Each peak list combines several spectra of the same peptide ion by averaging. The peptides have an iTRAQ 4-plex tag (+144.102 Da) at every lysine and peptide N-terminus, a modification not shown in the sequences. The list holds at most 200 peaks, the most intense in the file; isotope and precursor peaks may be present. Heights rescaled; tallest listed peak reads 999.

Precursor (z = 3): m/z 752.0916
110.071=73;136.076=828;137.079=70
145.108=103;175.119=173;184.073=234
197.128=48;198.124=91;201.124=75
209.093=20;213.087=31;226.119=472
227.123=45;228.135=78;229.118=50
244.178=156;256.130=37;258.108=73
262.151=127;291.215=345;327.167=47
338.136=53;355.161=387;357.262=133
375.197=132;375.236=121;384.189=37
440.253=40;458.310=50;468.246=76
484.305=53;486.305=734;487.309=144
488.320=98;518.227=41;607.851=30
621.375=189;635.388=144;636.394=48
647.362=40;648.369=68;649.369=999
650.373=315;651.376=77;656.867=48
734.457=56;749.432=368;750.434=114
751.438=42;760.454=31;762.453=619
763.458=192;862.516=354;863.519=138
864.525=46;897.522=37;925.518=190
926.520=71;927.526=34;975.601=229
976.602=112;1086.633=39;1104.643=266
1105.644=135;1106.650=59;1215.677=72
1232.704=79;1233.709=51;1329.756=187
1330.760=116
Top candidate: VIEYIYPQELLNFLLSR
Confidence in the match: confident, 99%
Formula: C105[13C]3H168N23[15N]O28
Explained intensity: 89%
Residues whose order the peaks leave open: none
Assignments: 175.12 -> y1 | 262.15 -> y2 | 375.24 -> y3 | 488.32 -> y4 | 635.39 -> y5 | 749.43 -> y6 | 862.52 -> y7 | 975.60 -> y8 | 1104.64 -> y9 | 1232.70 -> y10 | 1329.76 -> y11 | 244.18 -> b1 | 357.26 -> b2 | 486.31 -> b3 | 649.37 -> b4 | 762.45 -> b5 | 925.52 -> b6 | 1086.63 -> y9-H2O | 1215.68 -> y10-NH3 | 607.85 -> y10-H2O++ | 656.87 -> y11-NH3++ | 458.31 -> a3 | 621.38 -> a4 | 734.46 -> a5 | 897.52 -> a6 | 198.12 -> internal PQ-CO | 201.12 -> internal LS | 226.12 -> internal PQ | 228.14 -> internal LN | 258.11 -> internal QE | 355.16 -> internal PQE | 375.20 -> internal LNF | 468.25 -> internal PQEL | 518.23 -> internal YPQE | 136.08 -> imm. Y | 145.11 -> whole tag | 137.08 -> imm. Y isotope | 227.12 -> internal PQ isotope | 487.31 -> b3 isotope | 636.39 -> y5 isotope | 650.37 -> b4 isotope | 651.38 -> b4 2nd isotope | 750.43 -> y6 isotope | 751.44 -> y6 2nd isotope | 763.46 -> b5 isotope | 863.52 -> y7 isotope | 864.53 -> y7 2nd isotope | 926.52 -> b6 isotope | 927.53 -> b6 2nd isotope | 976.60 -> y8 isotope | 1105.64 -> y9 isotope | 1106.65 -> y9 2nd isotope | 1233.71 -> y10 isotope | 1330.76 -> y11 isotope

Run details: Species: Plasmodium falciparum. Fragmentation type: HCD.